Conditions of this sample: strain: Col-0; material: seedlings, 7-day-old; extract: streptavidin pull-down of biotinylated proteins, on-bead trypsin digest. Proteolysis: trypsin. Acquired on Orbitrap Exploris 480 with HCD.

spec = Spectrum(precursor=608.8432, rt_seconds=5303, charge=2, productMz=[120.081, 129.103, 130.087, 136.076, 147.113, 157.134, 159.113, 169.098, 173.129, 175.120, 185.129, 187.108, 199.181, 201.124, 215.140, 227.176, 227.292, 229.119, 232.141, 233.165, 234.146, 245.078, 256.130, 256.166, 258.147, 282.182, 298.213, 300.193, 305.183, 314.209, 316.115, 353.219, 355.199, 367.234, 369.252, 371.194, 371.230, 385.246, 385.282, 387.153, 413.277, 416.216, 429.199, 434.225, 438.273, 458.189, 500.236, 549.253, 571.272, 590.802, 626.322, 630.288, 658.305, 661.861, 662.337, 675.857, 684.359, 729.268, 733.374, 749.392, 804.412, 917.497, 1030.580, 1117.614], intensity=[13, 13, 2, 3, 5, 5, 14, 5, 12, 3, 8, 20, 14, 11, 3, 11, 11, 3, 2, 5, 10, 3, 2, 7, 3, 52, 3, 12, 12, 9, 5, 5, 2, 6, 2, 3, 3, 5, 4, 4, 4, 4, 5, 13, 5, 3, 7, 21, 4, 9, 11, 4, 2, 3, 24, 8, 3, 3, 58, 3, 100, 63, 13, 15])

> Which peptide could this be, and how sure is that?
VSILAAIDEASK
Confidence: secure

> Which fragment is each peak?
129.103	y1-H2O+
130.087	y1-NH3+
147.113	y1+
157.134	internal-LA-CO
159.113	a2+
169.098	b2-H2O+
173.129	internal-SI-CO
185.129	internal-LA
187.108	b2+
199.181	internal-IL-CO
201.124	internal-SI
227.176	internal-IL
229.119	internal-ID
234.146	y2+
245.078	internal-DE
256.166	internal-LAA
282.182	b3-H2O+
298.213	internal-ILA
300.193	b3+
305.183	y3+
314.209	internal-SIL
316.115	internal-DEA
369.252	internal-ILAA
371.194	internal-AAID
385.246	internal-SILA
385.282	a4+
413.277	b4+
416.216	y4-H2O+
429.199	internal-AIDE
434.225	y4+
549.253	y5+
662.337	y6+
733.374	y7+
804.412	y8+
917.497	y9+
1030.580	y10+
1117.614	y11+

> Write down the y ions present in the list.
y1, y2, y3, y4, y5, y6, y7, y8, y9, y10 and y11.